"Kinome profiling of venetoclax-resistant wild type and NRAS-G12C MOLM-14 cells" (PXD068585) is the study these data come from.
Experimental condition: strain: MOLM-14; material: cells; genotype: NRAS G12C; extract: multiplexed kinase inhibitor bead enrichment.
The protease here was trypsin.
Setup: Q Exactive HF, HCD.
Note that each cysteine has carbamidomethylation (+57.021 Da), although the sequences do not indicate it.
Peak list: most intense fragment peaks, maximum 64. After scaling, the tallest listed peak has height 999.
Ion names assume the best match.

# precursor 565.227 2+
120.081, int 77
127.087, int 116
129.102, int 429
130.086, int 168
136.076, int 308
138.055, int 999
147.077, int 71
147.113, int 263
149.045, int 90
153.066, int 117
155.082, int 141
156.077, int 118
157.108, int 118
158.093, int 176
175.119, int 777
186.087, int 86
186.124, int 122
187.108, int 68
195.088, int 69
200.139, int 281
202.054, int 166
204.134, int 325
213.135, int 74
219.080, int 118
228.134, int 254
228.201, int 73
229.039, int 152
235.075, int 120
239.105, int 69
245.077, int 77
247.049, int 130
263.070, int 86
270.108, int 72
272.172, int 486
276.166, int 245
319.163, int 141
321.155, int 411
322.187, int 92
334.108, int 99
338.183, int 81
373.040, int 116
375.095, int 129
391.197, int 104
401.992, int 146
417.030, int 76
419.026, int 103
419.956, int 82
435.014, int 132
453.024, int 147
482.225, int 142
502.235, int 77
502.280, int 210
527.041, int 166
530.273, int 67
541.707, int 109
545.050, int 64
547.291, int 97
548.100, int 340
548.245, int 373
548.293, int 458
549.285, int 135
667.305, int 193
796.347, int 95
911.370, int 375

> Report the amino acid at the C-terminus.
K = lysine.

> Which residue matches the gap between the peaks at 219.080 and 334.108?
It works out to 115.028, which fits aspartate (D) (residue mass 115.027).

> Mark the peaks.
m/z 147.113: y1+ +K
m/z 204.134: y2+ +G
m/z 319.163: y3+ +D
m/z 482.225: y4+ +Y
m/z 667.305: y6+ +GQ
m/z 796.347: y7+ +E
m/z 911.370: y8+ +D
m/z 219.080: b2+ +AM(ox)
m/z 334.108: b3+ +D
m/z 129.102: y1-H2O+
m/z 130.086: y1-NH3+
m/z 186.124: y2-H2O+
m/z 187.108: y2-NH3+
m/z 155.082: b2-CH4SO+
m/z 270.108: b3-CH4SO+
m/z 136.076: imm. Y

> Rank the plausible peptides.
1. AM(ox)DEGQYDGK	high

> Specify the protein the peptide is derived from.
Serine/threonine-protein kinase TAO1 (TAOK1, Q7L7X3), residues 196 to 205 (not unique: other genes encoding it, 2).

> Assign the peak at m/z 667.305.
The signal at m/z 667.305 corresponds to y6+, namely the last 6 residues (GQYDGK), charge 1+.

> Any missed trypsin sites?
There are none.

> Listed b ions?
b2 and b3.